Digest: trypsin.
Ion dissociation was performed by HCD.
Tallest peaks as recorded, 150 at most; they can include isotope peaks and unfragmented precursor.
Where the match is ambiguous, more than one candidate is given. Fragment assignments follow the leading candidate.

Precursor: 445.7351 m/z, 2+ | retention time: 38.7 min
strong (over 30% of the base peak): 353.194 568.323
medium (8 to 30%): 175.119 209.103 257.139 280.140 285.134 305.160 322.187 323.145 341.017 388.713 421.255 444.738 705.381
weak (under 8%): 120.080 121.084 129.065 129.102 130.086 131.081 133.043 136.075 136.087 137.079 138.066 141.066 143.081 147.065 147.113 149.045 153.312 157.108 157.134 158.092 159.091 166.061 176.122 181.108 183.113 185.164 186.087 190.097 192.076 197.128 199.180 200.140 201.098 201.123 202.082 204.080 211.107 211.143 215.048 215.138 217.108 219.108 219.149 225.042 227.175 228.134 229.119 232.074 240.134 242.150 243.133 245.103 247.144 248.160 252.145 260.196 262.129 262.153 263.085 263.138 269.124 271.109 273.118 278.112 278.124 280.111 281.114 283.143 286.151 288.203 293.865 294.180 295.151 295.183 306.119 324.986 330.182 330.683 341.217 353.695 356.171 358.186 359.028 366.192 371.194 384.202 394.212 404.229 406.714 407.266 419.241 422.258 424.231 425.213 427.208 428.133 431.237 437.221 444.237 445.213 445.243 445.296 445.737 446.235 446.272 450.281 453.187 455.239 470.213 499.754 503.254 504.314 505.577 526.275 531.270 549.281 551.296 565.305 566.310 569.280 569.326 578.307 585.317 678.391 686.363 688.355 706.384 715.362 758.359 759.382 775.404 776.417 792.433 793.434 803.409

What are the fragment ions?
y1 175.119
y2 322.187
y3 421.255
y4 568.323
y5 705.381
y5++ 353.194
y6 776.417
y6++ 388.713
b2 186.087
b3 323.145
b4 470.213
b5 569.280
y1-H2O 157.108
y2-NH3 305.160
y3-NH3 404.229
y4-NH3 551.296
y5-NH3 688.355
a2 158.092
a3 295.151
p-NH3++ 437.221
p++ 445.737
int. AH-CO 181.108
int. AH 209.103
int. FV-CO 219.149
int. FV 247.144
int. HF-CO 257.139
int. HF 285.134
int. AHF 356.171
int. HFV 384.202
int. FVF 394.212
int. AHFV 455.239
int. HFVF 531.270
F immonium 120.080
F immonium M+1 121.084
y1 M+1 176.122
y5++ M+1 353.695
y3 M+1 422.258
p++ M+1 446.235
y4 M+1 569.326
y5 M+1 706.384

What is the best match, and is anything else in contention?
(carb)-AAHFVFR - 99%

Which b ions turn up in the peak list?
b2, b3, b4 and b5.

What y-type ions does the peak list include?
y1, y2, y3, y4, y5 and y6.

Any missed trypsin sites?
The peptide contains none.

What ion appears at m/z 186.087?
The ion b2 accounts for m/z 186.087: the first 2 residues (AA), charge 1+.